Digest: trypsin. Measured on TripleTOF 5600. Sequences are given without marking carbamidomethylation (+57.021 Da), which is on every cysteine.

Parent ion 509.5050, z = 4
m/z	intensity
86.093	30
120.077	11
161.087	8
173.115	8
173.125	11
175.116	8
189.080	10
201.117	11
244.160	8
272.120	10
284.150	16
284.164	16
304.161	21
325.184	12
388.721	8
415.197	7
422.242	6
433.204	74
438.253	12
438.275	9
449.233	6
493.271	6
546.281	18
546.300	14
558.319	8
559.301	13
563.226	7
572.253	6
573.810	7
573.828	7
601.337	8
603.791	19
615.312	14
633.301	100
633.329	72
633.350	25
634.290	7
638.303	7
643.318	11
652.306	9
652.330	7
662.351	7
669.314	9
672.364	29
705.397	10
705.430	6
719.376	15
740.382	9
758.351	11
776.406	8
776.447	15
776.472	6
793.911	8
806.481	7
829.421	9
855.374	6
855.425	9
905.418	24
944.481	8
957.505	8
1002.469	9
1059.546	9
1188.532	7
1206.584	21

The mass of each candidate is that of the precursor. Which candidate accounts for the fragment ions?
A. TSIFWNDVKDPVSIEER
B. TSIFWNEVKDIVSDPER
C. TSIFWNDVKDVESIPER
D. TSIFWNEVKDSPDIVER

Answer: A

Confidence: 99%
Peak labels: 86.093 -> imm(L/I), 175.116 -> y1, 284.164 -> b3-18, 304.161 -> y2, 415.197 -> y3-18, 433.204 -> y3, 449.233 -> b4, 546.281 -> y4, 563.226 -> int FWND, 603.791 -> b10^2, 615.312 -> y5-18, 633.329 -> y5, 643.318 -> b11-18^2, 652.330 -> b11^2, 944.481 -> y8, 1206.584 -> b10